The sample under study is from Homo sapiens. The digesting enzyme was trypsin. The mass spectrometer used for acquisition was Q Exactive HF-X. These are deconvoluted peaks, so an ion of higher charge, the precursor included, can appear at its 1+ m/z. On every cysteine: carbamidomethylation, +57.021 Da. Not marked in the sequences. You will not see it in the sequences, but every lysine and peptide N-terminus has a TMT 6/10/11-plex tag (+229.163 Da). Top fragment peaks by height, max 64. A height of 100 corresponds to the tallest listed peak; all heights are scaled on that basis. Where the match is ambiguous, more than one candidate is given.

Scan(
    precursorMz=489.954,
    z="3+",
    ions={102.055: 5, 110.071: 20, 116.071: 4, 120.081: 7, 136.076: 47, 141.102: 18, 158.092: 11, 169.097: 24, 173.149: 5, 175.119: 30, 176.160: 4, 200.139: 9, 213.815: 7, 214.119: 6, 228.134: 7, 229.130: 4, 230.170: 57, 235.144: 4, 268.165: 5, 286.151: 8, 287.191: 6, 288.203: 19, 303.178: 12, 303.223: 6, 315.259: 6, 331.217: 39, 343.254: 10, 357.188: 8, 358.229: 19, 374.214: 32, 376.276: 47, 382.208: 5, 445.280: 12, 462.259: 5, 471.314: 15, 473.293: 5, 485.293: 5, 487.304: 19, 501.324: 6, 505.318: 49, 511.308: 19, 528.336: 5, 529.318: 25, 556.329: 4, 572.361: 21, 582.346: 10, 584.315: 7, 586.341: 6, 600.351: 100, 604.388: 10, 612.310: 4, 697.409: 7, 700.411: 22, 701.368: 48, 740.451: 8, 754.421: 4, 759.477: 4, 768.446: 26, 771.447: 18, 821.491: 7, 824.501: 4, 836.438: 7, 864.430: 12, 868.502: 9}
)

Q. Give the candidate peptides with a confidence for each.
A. TPTAPAVNLAGAR (very high)

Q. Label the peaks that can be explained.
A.
- y1, 175.119
- y3, 303.178
- y4, 374.214
- y5, 487.304
- y7, 700.411
- y8, 771.447
- y9, 868.502
- b1, 331.217
- b3, 529.318
- b4, 600.351
- b5, 697.409
- b6, 768.446
- y1-NH3, 158.092
- y2-NH3, 229.130
- y3-NH3, 286.151
- y4-NH3, 357.188
- y6-NH3, 584.315
- y8-NH3, 754.421
- b3-H2O, 511.308
- b4-H2O, 582.346
- a1, 303.223
- a3, 501.324
- a4, 572.361
- a6, 740.451
- internal AP-CO, 141.102
- internal AP, 169.097
- internal NL-CO, 200.139
- internal VN, 214.119
- internal NL, 228.134
- internal PAV, 268.165
- internal PAVN, 382.208
- whole tag, 230.170

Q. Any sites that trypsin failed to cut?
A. Zero missed sites.

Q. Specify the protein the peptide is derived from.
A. Serine/arginine repetitive matrix protein 2 (SRRM2, Q9UQ35), residues 2289 to 2301.

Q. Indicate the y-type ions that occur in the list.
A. y1, y3, y4, y5, y7, y8 and y9.

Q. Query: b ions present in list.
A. b1, b3, b4, b5 and b6.